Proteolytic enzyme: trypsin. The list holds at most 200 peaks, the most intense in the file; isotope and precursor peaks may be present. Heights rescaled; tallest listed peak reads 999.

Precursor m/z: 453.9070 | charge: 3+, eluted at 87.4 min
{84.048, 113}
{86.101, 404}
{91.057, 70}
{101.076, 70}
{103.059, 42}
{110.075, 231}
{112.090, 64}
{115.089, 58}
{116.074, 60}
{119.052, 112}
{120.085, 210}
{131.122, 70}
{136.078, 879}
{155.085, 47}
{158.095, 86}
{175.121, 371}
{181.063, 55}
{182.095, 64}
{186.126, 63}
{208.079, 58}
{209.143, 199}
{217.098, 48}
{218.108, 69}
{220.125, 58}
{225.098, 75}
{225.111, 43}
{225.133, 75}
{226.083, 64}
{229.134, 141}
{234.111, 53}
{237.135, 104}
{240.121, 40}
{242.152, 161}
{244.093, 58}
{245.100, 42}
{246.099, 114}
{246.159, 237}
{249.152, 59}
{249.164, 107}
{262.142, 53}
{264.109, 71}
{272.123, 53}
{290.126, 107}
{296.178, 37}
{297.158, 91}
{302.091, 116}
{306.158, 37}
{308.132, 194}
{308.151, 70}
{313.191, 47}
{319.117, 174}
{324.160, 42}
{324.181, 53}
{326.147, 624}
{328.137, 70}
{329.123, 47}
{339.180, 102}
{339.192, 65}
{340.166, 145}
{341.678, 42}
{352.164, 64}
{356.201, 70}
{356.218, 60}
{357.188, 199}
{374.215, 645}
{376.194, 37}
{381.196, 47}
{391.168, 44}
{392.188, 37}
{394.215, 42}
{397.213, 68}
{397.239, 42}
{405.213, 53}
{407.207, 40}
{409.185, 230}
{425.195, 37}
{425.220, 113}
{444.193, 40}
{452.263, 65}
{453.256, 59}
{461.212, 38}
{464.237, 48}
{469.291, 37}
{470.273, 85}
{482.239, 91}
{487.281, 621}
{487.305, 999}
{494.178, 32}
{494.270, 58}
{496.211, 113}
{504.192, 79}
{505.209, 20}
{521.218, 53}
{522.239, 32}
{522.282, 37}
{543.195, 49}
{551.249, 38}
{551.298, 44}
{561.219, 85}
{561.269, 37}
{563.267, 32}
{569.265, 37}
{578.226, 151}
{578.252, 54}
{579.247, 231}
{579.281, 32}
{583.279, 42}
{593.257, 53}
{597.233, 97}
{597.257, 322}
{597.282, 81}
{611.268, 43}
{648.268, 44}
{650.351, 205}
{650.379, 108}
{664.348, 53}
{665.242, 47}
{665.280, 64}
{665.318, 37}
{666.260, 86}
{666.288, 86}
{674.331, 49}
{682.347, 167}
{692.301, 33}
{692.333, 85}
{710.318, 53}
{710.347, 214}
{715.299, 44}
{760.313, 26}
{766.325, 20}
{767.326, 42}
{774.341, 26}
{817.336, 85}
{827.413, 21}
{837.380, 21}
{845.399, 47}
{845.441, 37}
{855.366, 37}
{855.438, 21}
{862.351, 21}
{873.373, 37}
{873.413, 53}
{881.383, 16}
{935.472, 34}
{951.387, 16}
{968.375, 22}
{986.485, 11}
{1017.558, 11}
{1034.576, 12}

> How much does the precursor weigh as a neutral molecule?
1358.699 Da, calculated as (m/z − 1.00728) × 3.

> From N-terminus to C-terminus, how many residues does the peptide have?
Its length is 12 residues.

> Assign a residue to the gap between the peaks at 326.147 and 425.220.
The spacing of 99.073 matches valine (V), whose residue mass is 99.068.

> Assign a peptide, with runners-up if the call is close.
TSHVGDLYLQAR
Confidence: 0.99
Lower-ranked matches: none in contention

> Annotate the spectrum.
175.121 → y1
246.159 → y2
374.215 → y3
487.305 → y4
650.351 → y5
1034.576 → y9
326.147 → b3
425.220 → b4
482.239 → b5
597.257 → b6
710.347 → b7
873.413 → b8
986.485 → b9
158.095 → y1-17
229.134 → y2-17
357.188 → y3-17
469.291 → y4-18
470.273 → y4-17
1017.558 → y9-17
308.132 → b3-18
407.207 → b4-18
464.237 → b5-18
579.247 → b6-18
290.126 → b6-18^2
692.333 → b7-18
209.143 → internal HV-28
225.098 → internal SH
237.135 → internal HV
242.152 → internal LQ
313.191 → internal LQA
405.213 → internal YLQ
409.185 → internal HVGD
136.078 → immonium Y

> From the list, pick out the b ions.
b3, b4, b5, b6, b7, b8 and b9.

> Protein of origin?
DnaJ family protein (CV728_05235, A0A518YFS6, Helicobacter pylori), residues 260 to 271 (not unique: other genes encoding it, 34).

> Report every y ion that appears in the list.
y1, y2, y3, y4, y5 and y9.

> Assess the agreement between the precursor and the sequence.
Theoretical m/z 453.9054; mass error +3.6 ppm.